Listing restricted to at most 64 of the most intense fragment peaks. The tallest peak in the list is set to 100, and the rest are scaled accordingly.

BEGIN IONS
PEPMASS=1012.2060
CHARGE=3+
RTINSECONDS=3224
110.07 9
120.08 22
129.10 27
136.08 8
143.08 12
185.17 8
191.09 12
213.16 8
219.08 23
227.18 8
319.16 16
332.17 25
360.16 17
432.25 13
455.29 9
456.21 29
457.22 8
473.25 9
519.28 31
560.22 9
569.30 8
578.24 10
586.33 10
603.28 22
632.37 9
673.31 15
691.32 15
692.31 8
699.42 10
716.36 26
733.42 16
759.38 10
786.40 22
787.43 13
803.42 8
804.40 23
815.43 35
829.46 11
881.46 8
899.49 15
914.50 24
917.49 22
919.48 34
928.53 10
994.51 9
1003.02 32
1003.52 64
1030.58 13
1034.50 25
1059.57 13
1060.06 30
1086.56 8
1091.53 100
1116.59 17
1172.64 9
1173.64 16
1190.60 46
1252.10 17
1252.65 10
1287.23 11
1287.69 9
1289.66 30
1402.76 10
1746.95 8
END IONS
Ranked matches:
1) SMLMDLLLIPDDKFIVVGDGETLSLGDK, high
Modified residues: none | Molecular formula: C135H224N30O44S2 | Monoisotopic mass: 3033.5654 Da | Precursor error: +10.1 ppm | From protein: Metallo-beta-lactamase family protein (DVU_2014, Q72AI0) | Measured neutral mass: 3033.596 Da
Peak identities: immonium F (120.08) | y1-H2O (129.10) | int IV-CO (185.17) | a2 (191.09) | int IV (213.16) | b2 (219.08) | int LL (227.18) | y3 (319.16) | b3 (332.17) | int LMD (360.16) | y4 (432.25) | int DLLL (455.29) | int LMDL (473.25) | y5 (519.28) | b5-H2O (560.22) | b5 (578.24) | int PDDKF (603.28) | y6 (632.37) | b6-H2O (673.31) | b6 (691.32) | y7 (733.42) | b7-H2O (786.40) | b7 (804.40) | b8-H2O (899.49) | b16-NH3++ (914.50) | b8 (917.49) | y9 (919.48) | y19-NH3++ (994.51) | y19++ (1003.02) | y19++ isotope (1003.52) | b9 (1030.58) | y10 (1034.50) | y20++ (1059.57) | y11 (1091.53) | y22++ (1172.64) | y12 (1190.60) | y13 (1289.66) | y14 (1402.76)

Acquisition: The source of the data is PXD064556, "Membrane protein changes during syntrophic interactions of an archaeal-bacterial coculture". The study covers Nitratidesulfovibrio vulgaris str. Hildenborough and Methanococcus maripaludis S2. Sample details: material: whole cells; medium: CCMA medium, anaerobic, 37 °C; time: stationary phase. The enzyme used for digestion was trypsin. How were the spectra acquired? On Orbitrap Exploris 480, using HCD.